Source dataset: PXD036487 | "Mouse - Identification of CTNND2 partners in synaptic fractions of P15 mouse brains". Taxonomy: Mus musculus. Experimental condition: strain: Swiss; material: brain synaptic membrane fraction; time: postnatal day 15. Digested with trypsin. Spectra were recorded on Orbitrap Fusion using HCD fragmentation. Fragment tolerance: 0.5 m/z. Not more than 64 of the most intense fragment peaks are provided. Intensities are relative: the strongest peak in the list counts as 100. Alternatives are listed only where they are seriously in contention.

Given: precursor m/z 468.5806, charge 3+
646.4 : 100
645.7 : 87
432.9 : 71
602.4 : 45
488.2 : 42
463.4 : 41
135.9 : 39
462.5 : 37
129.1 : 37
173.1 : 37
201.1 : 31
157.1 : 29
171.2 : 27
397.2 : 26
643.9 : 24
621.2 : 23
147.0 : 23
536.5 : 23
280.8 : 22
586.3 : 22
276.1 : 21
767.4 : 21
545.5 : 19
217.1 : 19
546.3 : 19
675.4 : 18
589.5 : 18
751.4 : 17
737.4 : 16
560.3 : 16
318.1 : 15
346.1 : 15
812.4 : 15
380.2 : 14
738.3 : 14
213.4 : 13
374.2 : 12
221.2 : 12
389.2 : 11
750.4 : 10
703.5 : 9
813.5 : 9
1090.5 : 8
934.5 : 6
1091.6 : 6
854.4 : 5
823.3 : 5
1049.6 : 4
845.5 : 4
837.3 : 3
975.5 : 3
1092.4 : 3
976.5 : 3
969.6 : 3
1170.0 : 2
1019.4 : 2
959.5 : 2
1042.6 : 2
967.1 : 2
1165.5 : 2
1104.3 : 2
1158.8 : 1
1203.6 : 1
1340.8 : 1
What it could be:
1. ISLDYHDIKGSR (0.99)
Bonds covered: 7 of 11
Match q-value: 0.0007
Organism: Mus musculus
Order not fixed by the main ion series: I8-R12
What each peak is: 135.9 Imm-Y, 157.1 y1-H2O+, 173.1 a2+, 201.1 b2+, 280.8 y5++, 462.5 parent-H2O+++, 488.2 y8++, 545.5 y9++, 560.3 y5+, 602.4 y10++, 645.7 y11++, 675.4 y6+, 812.4 y7+, 813.5 y7+ isotope, 975.5 y8+, 1090.5 y9+, 1091.6 y9+ isotope, 1203.6 y10+